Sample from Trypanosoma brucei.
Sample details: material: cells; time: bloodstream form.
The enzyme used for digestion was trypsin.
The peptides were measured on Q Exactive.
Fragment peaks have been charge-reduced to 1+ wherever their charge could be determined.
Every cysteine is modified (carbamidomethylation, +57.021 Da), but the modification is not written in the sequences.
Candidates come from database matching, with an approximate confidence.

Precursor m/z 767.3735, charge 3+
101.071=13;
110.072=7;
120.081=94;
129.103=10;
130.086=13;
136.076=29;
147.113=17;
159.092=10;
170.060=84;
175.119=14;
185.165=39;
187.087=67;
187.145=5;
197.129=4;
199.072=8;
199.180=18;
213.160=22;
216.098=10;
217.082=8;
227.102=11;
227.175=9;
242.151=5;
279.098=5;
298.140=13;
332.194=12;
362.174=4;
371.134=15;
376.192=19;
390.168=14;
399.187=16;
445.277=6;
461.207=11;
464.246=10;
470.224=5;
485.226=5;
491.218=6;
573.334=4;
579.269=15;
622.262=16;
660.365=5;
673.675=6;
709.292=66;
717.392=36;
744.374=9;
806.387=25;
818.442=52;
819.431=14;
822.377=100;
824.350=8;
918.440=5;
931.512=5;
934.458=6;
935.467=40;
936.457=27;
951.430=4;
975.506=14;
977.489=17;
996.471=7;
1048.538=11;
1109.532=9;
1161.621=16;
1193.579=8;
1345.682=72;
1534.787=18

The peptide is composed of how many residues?
The peptide has 21 residues.

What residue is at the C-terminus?
It is lysine (K).

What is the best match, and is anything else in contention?
ESFPEYAPSVDFITGSQLNAK - 0.99

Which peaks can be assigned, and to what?
101.071 Imm-Q
120.081 Imm-F
129.103 y1-H2O
130.086 y1-NH3
136.076 Imm-Y
147.113 y1
199.072 b2-H2O
217.082 b2
332.194 y3
362.174 int. VDF
390.168 int. PEY
399.187 int. PSVD
445.277 y4
461.207 b4
573.334 y5
660.365 y6
717.392 y7
818.442 y8
824.350 b7
931.512 y9

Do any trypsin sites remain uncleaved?
No missed cleavages.

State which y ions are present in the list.
y1, y3, y4, y5, y6, y7, y8 and y9.